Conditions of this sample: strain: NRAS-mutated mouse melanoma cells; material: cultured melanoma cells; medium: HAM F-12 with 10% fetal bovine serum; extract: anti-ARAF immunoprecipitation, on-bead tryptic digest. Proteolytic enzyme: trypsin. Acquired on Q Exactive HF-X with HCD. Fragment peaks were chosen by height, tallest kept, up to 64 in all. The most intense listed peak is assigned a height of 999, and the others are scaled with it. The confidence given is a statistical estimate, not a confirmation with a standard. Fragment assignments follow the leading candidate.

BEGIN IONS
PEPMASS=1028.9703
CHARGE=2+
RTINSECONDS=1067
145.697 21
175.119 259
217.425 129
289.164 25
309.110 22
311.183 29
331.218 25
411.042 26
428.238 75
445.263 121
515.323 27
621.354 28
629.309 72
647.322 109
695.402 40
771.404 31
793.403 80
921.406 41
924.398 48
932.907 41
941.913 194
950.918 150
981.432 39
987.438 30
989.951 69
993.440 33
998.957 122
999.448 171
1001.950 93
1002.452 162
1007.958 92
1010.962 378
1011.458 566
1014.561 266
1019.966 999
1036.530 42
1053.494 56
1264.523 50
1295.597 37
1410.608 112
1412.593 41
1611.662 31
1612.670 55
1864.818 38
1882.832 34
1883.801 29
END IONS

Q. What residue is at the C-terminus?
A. Arginine (R)

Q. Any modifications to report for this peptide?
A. No reportable modification.

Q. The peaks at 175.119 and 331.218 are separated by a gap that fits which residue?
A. The separation is 156.099, consistent with arginine (R) at residue mass 156.101.

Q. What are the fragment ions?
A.
175.119,y1
311.183,b3
331.218,y2
428.238,y3-NH3
445.263,y3
621.354,b6
629.309,y5-H2O
647.322,y5
793.403,b8
932.907,b17-H2O++
941.913,b17++
987.438,y8-NH3
1019.966,precursor-H2O++
1053.494,b10
1264.523,y10
1295.597,b12
1410.608,b13
1612.670,b15
1864.818,b17-H2O
1882.832,b17

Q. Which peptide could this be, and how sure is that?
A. GPRPGRGDMEQNDSDNRR [0.99]

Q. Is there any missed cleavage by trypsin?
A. 2; cleavage was missed after R6 and R17.

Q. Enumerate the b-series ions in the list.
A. b3, b6, b8, b10, b12, b13, b15 and b17.

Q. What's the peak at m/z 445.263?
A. The peak at m/z 445.263 belongs to y3, i.e. the last 3 residues (NRR), charge 1+.